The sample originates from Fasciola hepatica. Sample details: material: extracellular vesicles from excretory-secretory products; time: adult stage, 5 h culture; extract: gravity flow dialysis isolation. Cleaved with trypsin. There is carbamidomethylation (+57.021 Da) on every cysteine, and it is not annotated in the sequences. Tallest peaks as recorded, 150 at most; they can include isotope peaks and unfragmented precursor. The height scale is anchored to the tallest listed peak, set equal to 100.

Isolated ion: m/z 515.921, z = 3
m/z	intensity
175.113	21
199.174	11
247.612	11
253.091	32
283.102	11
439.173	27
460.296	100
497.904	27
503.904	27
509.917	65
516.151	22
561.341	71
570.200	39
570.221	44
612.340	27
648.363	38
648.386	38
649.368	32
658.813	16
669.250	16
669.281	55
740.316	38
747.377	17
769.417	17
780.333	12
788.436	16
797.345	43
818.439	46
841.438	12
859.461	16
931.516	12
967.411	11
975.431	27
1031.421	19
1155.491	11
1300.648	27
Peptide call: DHWMVAGTSTSVVR, probability 99%
Modified residues: none
Molecular formula: C66H104N20O21S
Share of listed intensity explained: 57%
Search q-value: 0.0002
Taxon: Fasciola hepatica
Residues whose order the peaks leave open: D1-H2, S11-R14
Fragment annotation:
- b2, 253.091
- b3, 439.173
- y4, 460.296
- precursor-H2O^3, 509.917
- y5, 561.341
- b4, 570.221
- y6, 648.363
- y6 isotope, 649.368
- b5, 669.281
- b6, 740.316
- y8-H2O, 788.436
- b7, 797.345
- y9-H2O, 859.461
- b9-H2O, 967.411
- b11-H2O, 1155.491